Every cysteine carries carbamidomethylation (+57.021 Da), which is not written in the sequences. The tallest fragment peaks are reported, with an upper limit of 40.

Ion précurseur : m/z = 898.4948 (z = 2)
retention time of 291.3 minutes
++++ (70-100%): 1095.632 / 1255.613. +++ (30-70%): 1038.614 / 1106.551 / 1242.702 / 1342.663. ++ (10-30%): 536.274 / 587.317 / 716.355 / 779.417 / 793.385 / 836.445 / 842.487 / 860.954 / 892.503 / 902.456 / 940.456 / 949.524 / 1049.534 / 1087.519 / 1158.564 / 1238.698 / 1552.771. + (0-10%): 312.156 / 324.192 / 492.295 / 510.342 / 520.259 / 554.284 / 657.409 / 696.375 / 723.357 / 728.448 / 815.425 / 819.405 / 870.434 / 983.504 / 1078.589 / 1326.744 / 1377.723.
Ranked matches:
#1 [Gln->pyro-Glu]-QLVETFGPVNAFHLLK, very high
Elemental formula: C86H130N20O22
Monoisotopic mass: 1794.9669 Da
Mass error: +4.6 ppm
Bond coverage: 8 of 15
Precursor neutral mass: 1794.975 Da
Residues the ladder does not order: Q1-V3, E4-T5, P8-V9, H13-K16
Assignments: 324.192 [b3], 510.342 [y4], 536.274 [b5-18], 554.284 [b5], 657.409 [y5], 728.448 [y6], 842.487 [y7], 1038.614 [y9], 1095.632 [y10], 1242.702 [y11]
Probable second peptide in the scan: ELPLSPAFFGEDGIFR, 2+, precursor 897.96. Ions: 492.295 [y4], 793.385 [y7], 940.456 [y8], 1087.519 [y9], 1158.564 [y10], 1255.613 [y11]

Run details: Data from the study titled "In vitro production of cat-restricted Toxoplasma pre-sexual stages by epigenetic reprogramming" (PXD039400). The study's record names Homo sapiens and Toxoplasma gondii RH. Recorded for this sample: strain: RH AP2XII-1 mAID / AP2XI-2 mAID; material: infected human foreskin fibroblast cells; genotype: AP2XII-1 and AP2XI-2 conditional double knockdown (auxin-inducible degron); treatment: indole-3-acetic acid (AP2 depletion); time: 48 h; medium: DMEM with 10% fetal bovine serum. Protease used: trypsin. The mass spectrometer was Q Exactive HF.